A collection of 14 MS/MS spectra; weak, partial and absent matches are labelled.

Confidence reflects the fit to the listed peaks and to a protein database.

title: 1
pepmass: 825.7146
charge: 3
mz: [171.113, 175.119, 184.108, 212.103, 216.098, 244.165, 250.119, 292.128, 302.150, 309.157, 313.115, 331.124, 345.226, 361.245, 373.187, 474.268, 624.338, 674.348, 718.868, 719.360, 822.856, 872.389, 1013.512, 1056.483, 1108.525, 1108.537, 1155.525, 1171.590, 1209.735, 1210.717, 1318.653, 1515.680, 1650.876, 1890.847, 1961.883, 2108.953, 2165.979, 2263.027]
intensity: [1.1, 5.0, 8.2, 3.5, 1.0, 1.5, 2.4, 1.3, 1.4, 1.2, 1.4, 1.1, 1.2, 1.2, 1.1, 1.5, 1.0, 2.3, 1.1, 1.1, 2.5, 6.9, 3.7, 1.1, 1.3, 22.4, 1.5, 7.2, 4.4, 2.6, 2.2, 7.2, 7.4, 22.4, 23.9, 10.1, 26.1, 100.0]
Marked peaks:
y1 +R 175.119
y3 +AV 345.226
y4 +E 474.268
y6 +AE 674.348
y9 +YRD 1108.537
y12 +YED 1515.680
y13 2+ +E 822.856
y14 2+ +V 872.389
y15 +F 1890.847
y16 +A 1961.883
y17 +F 2108.953
y18 +G 2165.979
y19 +P 2263.027
b2 +NP 212.103
b3 +P 309.157
b3-NH3 292.128
a2 184.108
int AV 171.113
int PGF 302.150
int PGFA 373.187
Candidates:
1. NPPGFAFVEYEDYRDAEEAVR picked at isotope +1 - 99%
Mods: none
Chemical formula: C111H156N28O37
Protein's organism: Nematostella vectensis

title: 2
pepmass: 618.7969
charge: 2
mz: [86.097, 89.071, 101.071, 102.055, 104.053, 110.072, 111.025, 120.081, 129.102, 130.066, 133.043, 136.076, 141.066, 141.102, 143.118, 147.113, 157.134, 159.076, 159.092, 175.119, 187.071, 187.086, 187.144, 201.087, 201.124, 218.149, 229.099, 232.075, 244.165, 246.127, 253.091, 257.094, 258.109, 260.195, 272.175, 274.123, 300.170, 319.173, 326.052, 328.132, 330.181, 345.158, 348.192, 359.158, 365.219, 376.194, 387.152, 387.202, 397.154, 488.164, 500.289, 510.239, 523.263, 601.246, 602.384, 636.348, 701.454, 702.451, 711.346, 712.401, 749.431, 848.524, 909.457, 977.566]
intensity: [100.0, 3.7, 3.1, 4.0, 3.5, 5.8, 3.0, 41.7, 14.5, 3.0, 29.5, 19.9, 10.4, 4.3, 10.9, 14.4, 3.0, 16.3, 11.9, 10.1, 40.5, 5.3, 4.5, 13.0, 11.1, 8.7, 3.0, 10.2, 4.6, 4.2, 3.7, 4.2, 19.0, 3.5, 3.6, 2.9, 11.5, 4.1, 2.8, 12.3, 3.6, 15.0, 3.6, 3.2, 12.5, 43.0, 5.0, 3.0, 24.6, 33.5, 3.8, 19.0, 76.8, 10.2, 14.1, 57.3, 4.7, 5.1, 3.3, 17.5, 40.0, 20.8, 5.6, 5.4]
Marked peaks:
y1 +R 175.119
y3 +GS 319.173
y4 +G 376.194
y5 +F 523.263
y6 +L 636.348
y7 +L 749.431
y8 +C(cam) 909.457
b2 +C(pyrocam)I 257.094
b3 +A 328.132
b4 +C(cam) 488.164
b5 +L 601.246
a2 229.099
int AC(cam) 232.075
int C(cam)L-CO 246.127
int C(cam)L 274.123
int IAC(cam) 345.158
immonium L/I 86.097
immonium F 120.081
immonium C(cam) 133.043
Candidates:
1. C(pyrocam)IAC(cam)LLFGGSR - 75%

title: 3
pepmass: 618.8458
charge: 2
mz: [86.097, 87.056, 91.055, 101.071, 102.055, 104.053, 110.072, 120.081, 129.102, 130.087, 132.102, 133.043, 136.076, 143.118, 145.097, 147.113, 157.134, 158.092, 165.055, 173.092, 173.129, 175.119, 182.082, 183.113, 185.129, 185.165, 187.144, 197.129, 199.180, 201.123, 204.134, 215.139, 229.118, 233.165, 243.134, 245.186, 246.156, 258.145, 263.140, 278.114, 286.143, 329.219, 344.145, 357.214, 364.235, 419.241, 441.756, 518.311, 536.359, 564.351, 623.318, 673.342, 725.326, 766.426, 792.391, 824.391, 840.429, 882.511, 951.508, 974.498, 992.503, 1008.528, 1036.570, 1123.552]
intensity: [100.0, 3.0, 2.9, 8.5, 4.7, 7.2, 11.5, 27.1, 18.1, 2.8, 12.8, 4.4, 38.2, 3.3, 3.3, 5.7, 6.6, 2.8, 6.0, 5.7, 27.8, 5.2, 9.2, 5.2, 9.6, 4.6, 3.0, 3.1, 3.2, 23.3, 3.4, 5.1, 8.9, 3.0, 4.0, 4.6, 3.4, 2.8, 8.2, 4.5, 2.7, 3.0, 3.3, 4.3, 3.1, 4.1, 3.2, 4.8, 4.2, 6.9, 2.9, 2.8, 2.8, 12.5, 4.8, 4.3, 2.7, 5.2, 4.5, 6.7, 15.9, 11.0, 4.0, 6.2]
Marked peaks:
y1 +L 132.102
y2 +L 245.186
y6 673.342
y9 +LLH 1036.570
b2 +TV 201.123
b5 +LLH 564.351
b9 992.503
y7-H2O 792.391
b2-H2O 183.113
b9-H2O 974.498
a2 173.129
a5 536.359
int EL-CO 215.139
int EL 243.134
int LLH 364.235
immonium L/I 86.097
immonium E 102.055
immonium H 110.072
Candidates:
1. TVLLHPDSELL - 60%

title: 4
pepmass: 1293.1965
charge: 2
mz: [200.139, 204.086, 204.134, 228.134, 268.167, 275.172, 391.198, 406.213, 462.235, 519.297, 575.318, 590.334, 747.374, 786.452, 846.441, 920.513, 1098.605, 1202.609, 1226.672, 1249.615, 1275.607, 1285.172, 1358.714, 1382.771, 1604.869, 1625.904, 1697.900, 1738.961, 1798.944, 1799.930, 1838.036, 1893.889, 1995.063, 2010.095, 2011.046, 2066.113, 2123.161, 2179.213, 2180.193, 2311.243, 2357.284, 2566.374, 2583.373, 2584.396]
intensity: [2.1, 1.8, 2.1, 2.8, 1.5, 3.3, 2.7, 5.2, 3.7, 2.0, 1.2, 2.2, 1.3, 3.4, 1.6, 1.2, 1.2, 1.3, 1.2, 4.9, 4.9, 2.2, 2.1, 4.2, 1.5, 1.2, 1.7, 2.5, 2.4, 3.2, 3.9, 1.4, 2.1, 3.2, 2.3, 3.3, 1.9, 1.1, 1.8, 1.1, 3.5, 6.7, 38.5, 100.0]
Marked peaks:
y2 +GK 204.134
y3 +A 275.172
y4 +M 406.213
y5 +I 519.297
y6 +A 590.334
y8 +PV 786.452
y12 1226.672
y13 +R 1382.771
y16 +LQD 1738.961
y17 +V 1838.036
y19 +GD 2010.095
y20 +L 2123.161
y22 +YA 2357.284
b2 +NI 228.134
b3 +Y 391.198
b4 +A 462.235
b5 +L 575.318
b7 +GD 747.374
b8 +V 846.441
b11 +LQD 1202.609
b12 +R 1358.714
b15 +PEL 1697.900
b16 +T 1798.944
b18 +PV 1995.063
b19 +A 2066.113
b20 +I 2179.213
a2 200.139
parent 2584.396
int PVA 268.167
Candidates:
1. NIYALGDVLQDRPELTPVAIMAGK picked at isotope +1 - 99%
Mods: none
Chemical formula: C115H190N30O35S
Protein's organism: Nematostella vectensis

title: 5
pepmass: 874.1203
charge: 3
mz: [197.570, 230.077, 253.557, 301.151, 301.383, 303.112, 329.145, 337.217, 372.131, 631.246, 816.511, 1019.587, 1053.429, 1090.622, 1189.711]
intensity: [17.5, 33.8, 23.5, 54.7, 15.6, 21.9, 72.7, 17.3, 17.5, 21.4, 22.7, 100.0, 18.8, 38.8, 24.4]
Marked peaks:
y9 1019.587
y10 +A 1090.622
b2 +(carb)-EG 230.077
b3 +V 329.145
b6 +C(cam)AA 631.246
a3 301.151
int C(cam)AA 303.112
Candidates:
1. (carb)-EGVC(cam)AASLPTTMGIVAGFLVQNTLK - 40%

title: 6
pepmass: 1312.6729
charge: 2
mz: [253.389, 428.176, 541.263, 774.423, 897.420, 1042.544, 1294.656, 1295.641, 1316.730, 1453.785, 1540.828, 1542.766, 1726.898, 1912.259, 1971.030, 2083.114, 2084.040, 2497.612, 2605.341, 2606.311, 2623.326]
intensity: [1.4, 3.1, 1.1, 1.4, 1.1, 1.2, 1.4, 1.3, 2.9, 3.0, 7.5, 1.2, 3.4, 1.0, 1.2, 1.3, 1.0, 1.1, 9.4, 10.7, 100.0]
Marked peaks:
y6 774.423
y11 1316.730
y12 +H 1453.785
y13 +S 1540.828
y14 +W 1726.898
b4 428.176
b5 +I 541.263
b8 +LNE 897.420
parent 2623.326
Candidates:
1. SPNEILNEWSHNLTTLMQLLNR picked at isotope +1 - 90%
Mods: none
Chemical formula: C114H183N33O36S

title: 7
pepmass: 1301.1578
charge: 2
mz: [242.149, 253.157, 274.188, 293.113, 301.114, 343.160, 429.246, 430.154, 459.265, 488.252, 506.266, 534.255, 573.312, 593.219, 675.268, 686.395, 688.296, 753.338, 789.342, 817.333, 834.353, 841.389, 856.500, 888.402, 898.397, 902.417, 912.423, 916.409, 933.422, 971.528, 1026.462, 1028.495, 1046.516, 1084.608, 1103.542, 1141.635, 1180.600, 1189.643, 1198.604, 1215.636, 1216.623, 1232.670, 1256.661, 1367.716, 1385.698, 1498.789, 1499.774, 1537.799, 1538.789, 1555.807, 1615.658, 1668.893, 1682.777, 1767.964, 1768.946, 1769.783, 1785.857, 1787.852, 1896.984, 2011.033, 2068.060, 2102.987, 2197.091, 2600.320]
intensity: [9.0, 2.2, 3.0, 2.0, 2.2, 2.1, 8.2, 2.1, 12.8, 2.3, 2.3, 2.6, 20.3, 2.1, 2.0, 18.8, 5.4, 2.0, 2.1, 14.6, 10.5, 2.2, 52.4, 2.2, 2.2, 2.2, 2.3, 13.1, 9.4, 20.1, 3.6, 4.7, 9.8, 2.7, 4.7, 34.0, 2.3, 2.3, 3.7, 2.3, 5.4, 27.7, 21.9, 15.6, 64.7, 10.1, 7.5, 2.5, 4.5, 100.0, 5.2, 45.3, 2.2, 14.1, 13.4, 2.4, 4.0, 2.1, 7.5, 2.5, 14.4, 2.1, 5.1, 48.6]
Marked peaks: none
Candidates: no reliable match

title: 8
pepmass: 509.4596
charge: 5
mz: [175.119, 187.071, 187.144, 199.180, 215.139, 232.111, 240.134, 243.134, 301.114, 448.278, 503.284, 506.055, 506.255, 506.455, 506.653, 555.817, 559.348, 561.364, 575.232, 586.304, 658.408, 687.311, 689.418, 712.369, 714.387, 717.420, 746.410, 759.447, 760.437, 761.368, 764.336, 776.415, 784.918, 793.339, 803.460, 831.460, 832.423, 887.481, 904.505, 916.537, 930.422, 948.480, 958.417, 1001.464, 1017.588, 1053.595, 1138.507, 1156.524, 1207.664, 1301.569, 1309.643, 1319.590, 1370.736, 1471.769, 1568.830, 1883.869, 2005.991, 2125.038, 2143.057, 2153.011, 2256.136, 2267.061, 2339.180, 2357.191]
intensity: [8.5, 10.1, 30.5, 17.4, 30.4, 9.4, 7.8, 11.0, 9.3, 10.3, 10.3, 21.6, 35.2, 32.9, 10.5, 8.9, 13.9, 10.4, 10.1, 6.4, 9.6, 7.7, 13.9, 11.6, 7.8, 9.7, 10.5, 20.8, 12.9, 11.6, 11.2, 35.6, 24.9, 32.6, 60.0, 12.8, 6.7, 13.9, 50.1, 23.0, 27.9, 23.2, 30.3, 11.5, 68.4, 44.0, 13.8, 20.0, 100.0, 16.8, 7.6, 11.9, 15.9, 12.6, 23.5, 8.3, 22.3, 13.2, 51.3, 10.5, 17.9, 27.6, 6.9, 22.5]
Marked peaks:
y8 916.537
y9 +H 1053.595
y10 2+ +G 555.817
y11 +P 1207.664
y12 +Y 1370.736
y13 +T 1471.769
y14 +P 1568.830
y14 2+ 784.918
y17 +QDH(cam) 2005.991
y18 +H 2143.057
y19 +I 2256.136
y20 +T 2357.191
y14-NH3 2+ 776.415
y18-H2O 2125.038
y20-H2O 2339.180
b6-NH3 764.336
b7-NH3 958.417
b9-NH3 1156.524
b10-NH3 1319.590
b18-NH3 2153.011
b19-NH3 2267.061
parent-NH3 5+ 506.055
int TI-CO 187.144
int TI 215.139
int HQDH(cam) 575.232
parent-NH3 5+ iso1 506.255
parent-NH3 5+ iso2 506.455
parent-NH3 5+ iso3 506.653
Candidates:
1. WTIHQDH(cam)PTYPGHARPFANIK - 65%
2. WTIH(cam)QDHPTYPGHARPFANIK - 5%

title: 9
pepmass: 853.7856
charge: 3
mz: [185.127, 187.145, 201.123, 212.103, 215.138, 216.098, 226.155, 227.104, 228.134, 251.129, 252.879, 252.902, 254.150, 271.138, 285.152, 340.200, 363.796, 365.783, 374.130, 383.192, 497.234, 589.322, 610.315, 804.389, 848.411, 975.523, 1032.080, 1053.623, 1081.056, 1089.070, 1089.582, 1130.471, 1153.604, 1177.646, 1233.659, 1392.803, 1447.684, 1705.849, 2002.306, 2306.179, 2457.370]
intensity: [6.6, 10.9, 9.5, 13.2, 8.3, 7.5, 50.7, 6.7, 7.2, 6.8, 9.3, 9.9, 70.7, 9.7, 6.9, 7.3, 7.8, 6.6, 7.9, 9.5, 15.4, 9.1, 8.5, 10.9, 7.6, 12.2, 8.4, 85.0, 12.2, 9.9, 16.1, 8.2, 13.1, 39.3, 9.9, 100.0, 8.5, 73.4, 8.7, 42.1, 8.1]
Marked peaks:
y9 1053.623
y12 +PKN 1392.803
y17 2+ 975.523
y18 2+ +L 1032.080
y19 2+ +N 1089.070
y20 +E 2306.179
y20 2+ 1153.604
b2 +(carb)-PI 254.150
b3 +E 383.192
b4 +N 497.234
b5 +L 610.315
a2 226.155
int LA 185.127
int NP 212.103
int NL 228.134
int PKN 340.200
y19 2+ iso1 1089.582
Candidates:
1. (carb)-PIENLEEEGLPKNPNLELAQLR - 30%

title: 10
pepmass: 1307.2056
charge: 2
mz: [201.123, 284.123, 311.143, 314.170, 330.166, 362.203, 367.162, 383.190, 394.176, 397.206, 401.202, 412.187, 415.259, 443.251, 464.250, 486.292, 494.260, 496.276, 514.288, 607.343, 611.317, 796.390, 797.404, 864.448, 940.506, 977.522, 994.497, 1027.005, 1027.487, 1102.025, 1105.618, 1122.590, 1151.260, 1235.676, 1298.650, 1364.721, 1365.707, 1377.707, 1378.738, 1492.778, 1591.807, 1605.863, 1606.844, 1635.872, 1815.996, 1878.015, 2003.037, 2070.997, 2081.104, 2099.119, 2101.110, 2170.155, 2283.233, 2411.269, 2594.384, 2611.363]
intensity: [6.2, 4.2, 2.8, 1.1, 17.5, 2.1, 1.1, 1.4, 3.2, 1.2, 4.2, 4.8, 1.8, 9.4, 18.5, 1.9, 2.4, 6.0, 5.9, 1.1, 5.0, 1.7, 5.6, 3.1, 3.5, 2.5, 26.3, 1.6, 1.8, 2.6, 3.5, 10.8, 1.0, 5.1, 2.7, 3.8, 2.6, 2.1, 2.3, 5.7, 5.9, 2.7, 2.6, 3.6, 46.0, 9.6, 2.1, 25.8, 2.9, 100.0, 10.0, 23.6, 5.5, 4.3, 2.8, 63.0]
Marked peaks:
y4 464.250
y5 +F 611.317
y9 994.497
y10 +K 1122.590
y11 +I 1235.676
y12 +E 1364.721
y13 +Q 1492.778
y14 +L 1605.863
y16 +PL 1815.996
y19 +PGE 2099.119
y20 +A 2170.155
y21 +I 2283.233
b2 +TV 201.123
b3 +E 330.166
b4 +I 443.251
b5 +A 514.288
b8 +PGE 797.404
y19-H2O 2081.104
b5-H2O 496.276
a5 486.292
int PGE 284.123
int EIA 314.170
int GEPL 397.206
int PGEPL 494.260
int PGEPLL 607.343
Candidates:
1. TVEIAPGEPLLQEIKPTGQFPGYK picked at isotope +1 - 99%
Mods: none
Chemical formula: C121H190N28O36
Protein's organism: Nematostella vectensis

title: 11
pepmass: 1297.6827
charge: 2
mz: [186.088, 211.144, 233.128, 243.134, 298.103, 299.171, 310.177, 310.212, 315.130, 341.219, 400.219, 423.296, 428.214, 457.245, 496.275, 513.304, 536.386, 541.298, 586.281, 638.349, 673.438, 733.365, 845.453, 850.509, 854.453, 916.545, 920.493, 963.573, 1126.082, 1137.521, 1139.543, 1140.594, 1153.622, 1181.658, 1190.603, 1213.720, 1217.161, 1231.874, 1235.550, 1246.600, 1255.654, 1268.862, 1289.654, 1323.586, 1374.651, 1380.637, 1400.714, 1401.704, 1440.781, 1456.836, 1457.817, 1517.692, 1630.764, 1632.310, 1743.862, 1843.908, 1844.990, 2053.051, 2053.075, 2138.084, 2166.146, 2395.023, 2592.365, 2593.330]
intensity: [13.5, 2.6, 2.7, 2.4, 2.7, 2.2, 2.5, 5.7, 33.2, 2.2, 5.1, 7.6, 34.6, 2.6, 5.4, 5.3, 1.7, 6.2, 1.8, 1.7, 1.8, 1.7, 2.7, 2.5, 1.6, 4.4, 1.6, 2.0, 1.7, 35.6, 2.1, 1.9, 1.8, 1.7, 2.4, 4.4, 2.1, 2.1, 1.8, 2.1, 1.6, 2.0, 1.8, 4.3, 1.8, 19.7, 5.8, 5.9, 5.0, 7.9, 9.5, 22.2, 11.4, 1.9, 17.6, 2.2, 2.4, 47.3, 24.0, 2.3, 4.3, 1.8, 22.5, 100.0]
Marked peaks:
y2 +YK 310.177
y3 +F 457.245
y4 +E 586.281
y5 +F 733.365
y9 1137.521
y10 +W 1323.586
y11 +G 1380.637
y12 +H 1517.692
y13 +I 1630.764
y14 +L 1743.862
y17 +PIV 2053.051
y18 +I 2166.146
b2 +GQ 186.088
b3 +E 315.130
b4 +I 428.214
b5 +I 541.298
b6 +P 638.349
b8 +IV 850.509
b9 +L 963.573
b11 +IH 1213.720
b13 +GW 1456.836
b3-NH3 298.103
a4 400.219
a5 513.304
int IP 211.144
int EI 243.134
int PIV 310.212
int IPIV 423.296
int PIVLIH 673.438
Candidates:
1. GQEIIPIVLIHGWPGSYFEFYK picked at isotope +1 - 99%
Mods: none
Chemical formula: C128H181N27O31
Protein's organism: Nematostella vectensis

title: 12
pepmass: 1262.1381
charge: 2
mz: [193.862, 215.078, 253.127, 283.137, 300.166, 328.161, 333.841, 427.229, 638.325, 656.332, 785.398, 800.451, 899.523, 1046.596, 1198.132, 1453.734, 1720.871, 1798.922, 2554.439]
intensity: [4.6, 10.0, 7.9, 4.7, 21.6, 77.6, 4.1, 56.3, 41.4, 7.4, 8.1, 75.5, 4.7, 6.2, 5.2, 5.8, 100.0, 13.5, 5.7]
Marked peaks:
y7 800.451
y8 +V 899.523
y9 +F 1046.596
y12 +EYD 1453.734
y15 +PAV 1720.871
b2 +(carb)-GN 215.078
b3 +I 328.161
b4 +V 427.229
b6 +QT 656.332
b6-H2O 638.325
b7-H2O 785.398
a3 300.166
Candidates:
1. (carb)-GNIVQTFPAVEYDFVPNDLTIK - 40%

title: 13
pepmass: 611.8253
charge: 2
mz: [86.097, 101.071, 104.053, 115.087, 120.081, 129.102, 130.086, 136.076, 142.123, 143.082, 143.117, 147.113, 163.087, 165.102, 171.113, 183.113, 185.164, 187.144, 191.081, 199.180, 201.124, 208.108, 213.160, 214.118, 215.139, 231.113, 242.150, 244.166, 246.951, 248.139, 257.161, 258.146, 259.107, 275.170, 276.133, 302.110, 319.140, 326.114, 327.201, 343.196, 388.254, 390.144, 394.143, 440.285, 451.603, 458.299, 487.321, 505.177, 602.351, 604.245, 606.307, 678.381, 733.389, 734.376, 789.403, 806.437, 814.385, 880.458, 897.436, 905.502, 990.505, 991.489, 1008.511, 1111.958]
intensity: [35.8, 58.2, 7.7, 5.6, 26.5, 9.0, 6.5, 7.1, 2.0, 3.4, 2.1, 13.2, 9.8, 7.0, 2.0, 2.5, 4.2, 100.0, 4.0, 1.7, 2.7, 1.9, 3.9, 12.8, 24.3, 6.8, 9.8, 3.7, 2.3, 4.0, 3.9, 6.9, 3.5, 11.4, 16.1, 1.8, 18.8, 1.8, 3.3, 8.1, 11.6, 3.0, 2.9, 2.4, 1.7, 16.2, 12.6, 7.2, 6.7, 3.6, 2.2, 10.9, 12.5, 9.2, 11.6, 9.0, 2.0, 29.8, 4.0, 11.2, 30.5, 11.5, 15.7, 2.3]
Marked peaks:
y1 +K 147.113
y2 +Q 275.170
y3 +L 388.254
y4 +V 487.321
y5 +D 602.351
y6 +M 733.389
y7 +F 880.458
y8 +Q 1008.511
b2 +TL 215.139
b3 +Q 343.196
y1-H2O 129.102
y1-NH3 130.086
y2-H2O 257.161
y2-NH3 258.146
y8-H2O 990.505
y8-NH3 991.489
a2 187.144
int VL-CO 185.164
int VL 213.160
int LQ 242.150
int QF-CO 248.139
int QF 276.133
int FMD 394.143
immonium L/I 86.097
immonium Q 101.071
immonium M 104.053
immonium F 120.081
Candidates:
1. TLQFMDVLQK - 90%
Mods: none
Chemical formula: C55H91N13O16S
Protein's organism: Nematostella vectensis

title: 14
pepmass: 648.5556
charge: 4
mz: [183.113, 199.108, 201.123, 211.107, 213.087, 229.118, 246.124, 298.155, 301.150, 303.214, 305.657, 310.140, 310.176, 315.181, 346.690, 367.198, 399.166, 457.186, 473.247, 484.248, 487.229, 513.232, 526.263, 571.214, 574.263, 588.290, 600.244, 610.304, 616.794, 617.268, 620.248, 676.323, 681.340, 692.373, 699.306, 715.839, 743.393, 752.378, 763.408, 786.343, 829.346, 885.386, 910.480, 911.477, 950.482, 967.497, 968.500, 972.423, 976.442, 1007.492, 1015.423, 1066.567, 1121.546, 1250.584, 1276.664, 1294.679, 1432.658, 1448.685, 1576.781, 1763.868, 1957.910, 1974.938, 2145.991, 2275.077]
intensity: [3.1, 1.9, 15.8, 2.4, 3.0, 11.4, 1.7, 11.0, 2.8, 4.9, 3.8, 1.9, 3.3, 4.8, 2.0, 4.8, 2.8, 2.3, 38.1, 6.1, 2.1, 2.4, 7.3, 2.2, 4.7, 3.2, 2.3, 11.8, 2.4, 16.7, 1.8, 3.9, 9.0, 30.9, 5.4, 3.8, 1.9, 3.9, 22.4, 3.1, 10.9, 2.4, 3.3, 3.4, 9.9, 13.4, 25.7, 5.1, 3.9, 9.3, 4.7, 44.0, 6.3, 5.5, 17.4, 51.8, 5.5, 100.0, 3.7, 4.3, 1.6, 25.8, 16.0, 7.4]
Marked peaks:
y4 473.247
y5 +H 610.304
y5 2+ 305.657
y6 +A 681.340
y7 +A 752.378
y9 +PT 950.482
y10 +G 1007.492
y11 +N 1121.546
y12 +E 1250.584
y13 2+ +T 676.323
y14 +P 1448.685
y15 +K 1576.781
y15 3+ 526.263
y16 3+ +W 588.290
y18 +PD 1974.938
y21 +KGD 2275.077
b5 617.268
b7 +PD 829.346
b8 +W 1015.423
y12-H2O 2+ 616.794
y14-H2O 2+ 715.839
y18-NH3 1957.910
b5-NH3 600.244
int PT 199.108
int DP 213.087
int KGD 301.150
int WK 315.181
int PDW 399.166
int WKGD 487.229
Candidates:
1. (carb)-SWKGDPDWKPTENGPTAAHPNSR - 80%

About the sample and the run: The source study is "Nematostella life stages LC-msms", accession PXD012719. The analysed material came from Nematostella vectensis. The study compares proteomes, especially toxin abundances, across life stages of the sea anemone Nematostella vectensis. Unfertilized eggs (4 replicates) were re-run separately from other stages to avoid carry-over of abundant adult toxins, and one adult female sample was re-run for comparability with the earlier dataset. Eggs dejellied with cysteine; lysis in 8 M urea/ammonium bicarbonate, DTT/iodoacetamide, trypsin digestion, C18 StageTip desalting; nanoUHPLC 180-min gradient on 50 cm PepMap C18, Q Exactive Plus, data-dependent top-15 HCD. The digest was prepared with trypsin. Charge deconvolution was applied to those fragments whose charge was readable.